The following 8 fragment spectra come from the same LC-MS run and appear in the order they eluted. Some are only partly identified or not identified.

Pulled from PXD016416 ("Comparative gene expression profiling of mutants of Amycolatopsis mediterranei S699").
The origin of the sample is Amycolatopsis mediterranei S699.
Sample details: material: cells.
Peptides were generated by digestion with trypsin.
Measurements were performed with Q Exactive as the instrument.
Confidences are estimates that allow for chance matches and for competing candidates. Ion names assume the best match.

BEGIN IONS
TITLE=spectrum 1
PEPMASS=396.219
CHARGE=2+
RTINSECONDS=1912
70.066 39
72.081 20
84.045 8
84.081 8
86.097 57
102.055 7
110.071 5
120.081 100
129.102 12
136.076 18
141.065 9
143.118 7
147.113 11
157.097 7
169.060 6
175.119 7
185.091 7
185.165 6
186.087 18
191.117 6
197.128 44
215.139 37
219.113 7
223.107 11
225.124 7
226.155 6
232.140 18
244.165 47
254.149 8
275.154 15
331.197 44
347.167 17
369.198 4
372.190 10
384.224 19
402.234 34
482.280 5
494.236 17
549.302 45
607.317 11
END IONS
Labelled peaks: 70.066 = imm P; 84.045 = imm E-H2O; 84.081 = imm K-NH3; 86.097 = imm L/I; 102.055 = a1; 120.081 = imm F; 129.102 = y1-H2O; 147.113 = y1; 157.097 = internal SP-CO; 185.091 = internal SP; 191.117 = internal FA-CO; 215.139 = a2; 219.113 = internal FA; 225.124 = b2-H2O; 226.155 = y2-H2O; 244.165 = y2; 275.154 = y5++; 331.197 = y3; 372.190 = b3-H2O; 384.224 = y4-H2O; 402.234 = y4; 549.302 = y5
Peptide: ELFASPK
Confidence: very strong, 99%
Theoretical neutral mass: 790.4225 Da; From protein: Dipeptide/oligopeptide/nickel ABC transporter ATPase (RAM_41225, A0A9R0P5P4)

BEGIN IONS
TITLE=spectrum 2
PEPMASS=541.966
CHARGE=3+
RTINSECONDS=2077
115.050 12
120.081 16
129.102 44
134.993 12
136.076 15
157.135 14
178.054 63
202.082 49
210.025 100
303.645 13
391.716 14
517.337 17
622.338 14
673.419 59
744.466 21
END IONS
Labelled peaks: 129.102 = y1-H2O; 202.082 = b2; 517.337 = y5; 673.419 = y7; 744.466 = y8
Peptide: SNIGHTQAAAGVASVIK
Confidence: weak, 45%
Competing matches: SNLGHTQAAAGVASVIK (weak, 45%)

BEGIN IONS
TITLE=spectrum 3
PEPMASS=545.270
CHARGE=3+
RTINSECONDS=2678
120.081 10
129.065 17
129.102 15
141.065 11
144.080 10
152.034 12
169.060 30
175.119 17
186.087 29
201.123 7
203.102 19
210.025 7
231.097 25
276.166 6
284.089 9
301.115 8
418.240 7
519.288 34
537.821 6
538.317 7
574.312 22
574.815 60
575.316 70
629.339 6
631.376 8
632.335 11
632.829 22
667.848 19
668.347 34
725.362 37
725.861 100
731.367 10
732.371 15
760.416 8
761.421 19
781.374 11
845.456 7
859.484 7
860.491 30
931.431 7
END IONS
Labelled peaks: 120.081 = imm F; 169.060 = b2-NH3; 175.119 = y1; 186.087 = b2; 284.089 = b3-NH3; 301.115 = b3; 418.240 = y4; 519.288 = y5; 574.312 = y10++; 731.367 = y7
Peptide: GQDADFRLPDTGVSR
Confidence: very strong, 99%
Theoretical neutral mass: 1632.7856 Da; From protein: FHA domain-containing protein (RAM_00285, A0A9R0NQ35)

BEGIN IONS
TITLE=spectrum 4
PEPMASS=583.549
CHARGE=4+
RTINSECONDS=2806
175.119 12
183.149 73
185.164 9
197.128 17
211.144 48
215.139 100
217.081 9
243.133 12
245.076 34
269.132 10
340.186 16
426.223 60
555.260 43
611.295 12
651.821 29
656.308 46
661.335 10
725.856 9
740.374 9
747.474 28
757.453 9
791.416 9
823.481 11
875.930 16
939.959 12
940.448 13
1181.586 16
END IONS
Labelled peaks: 175.119 = y1; 183.149 = internal LP-CO; 211.144 = internal LP; 215.139 = a2; 217.081 = internal ES; 243.133 = b2; 269.132 = y5-H2O++; 340.186 = b3; 426.223 = y4; 555.260 = y5; 656.308 = y6; 939.959 = y17++; 1181.586 = y11
Peptide: ELPLEGVQFHPESVLTEGGHR
Confidence: strong, 90%
Theoretical neutral mass: 2330.1655 Da; From protein: Para-aminobenzoate synthase component II (RAM_00235, A0A9R0NQ40)

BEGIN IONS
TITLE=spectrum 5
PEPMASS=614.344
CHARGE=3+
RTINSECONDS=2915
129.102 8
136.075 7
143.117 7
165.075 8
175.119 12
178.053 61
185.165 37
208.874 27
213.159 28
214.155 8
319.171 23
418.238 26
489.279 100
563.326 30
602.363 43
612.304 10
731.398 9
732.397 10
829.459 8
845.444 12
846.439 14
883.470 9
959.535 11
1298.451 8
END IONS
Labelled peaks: 175.119 = y1; 185.165 = a2; 213.159 = b2; 319.171 = y3; 418.238 = y4; 489.279 = y5; 602.363 = y6; 731.398 = y7; 845.444 = y8
Peptide: VILGVGSGEALNEIAVSGR
Confidence: strong, 90%
Theoretical neutral mass: 1840.0054 Da; From protein: F420-dependent glucose-6-phosphate dehydrogenase (fgd, A0A9R0NWI9)

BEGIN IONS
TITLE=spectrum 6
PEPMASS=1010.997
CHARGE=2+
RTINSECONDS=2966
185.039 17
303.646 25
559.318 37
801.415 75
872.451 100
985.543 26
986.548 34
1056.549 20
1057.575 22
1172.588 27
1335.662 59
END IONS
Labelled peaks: 559.318 = y5; 801.415 = y8; 872.451 = y9; 985.543 = y10
Peptide: VLTDEEYDALAGANPTVSR
Confidence: weak, 60%

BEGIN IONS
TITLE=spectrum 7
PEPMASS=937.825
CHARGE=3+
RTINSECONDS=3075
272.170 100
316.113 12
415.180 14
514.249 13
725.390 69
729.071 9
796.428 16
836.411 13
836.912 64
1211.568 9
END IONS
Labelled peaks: 272.170 = y2; 316.113 = b3; 415.180 = b4; 514.249 = b5; 725.390 = y7; 796.428 = y8
Peptide: DAEVVVLDKLTYAGNEANLAPVAADPR
Confidence: weak, 60%

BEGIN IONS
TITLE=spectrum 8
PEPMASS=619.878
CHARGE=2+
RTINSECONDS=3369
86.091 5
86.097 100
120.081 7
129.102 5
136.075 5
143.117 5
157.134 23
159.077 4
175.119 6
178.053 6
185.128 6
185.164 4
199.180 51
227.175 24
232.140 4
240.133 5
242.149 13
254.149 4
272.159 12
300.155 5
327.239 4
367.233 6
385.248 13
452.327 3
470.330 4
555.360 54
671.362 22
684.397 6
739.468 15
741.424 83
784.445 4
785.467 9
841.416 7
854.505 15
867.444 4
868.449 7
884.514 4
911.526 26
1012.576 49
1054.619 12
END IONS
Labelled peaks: 86.097 = imm L/I; 159.077 = internal TG; 175.119 = y1; 199.180 = a2; 227.175 = b2; 232.140 = y2; 254.149 = internal LTG-H2O; 272.159 = internal LTG; 300.155 = internal IGE; 367.233 = b4-H2O; 385.248 = b4; 684.397 = b7; 741.424 = y7; 854.505 = y8; 911.526 = y9; 1012.576 = y10
Peptide: LLTGIGEPLLGR
Confidence: very strong, 99%
Theoretical neutral mass: 1237.7394 Da; From protein: Probable adenylyltransferase/sulfurtransferase MoeZ (RAM_05685, A0A9R0U6I5)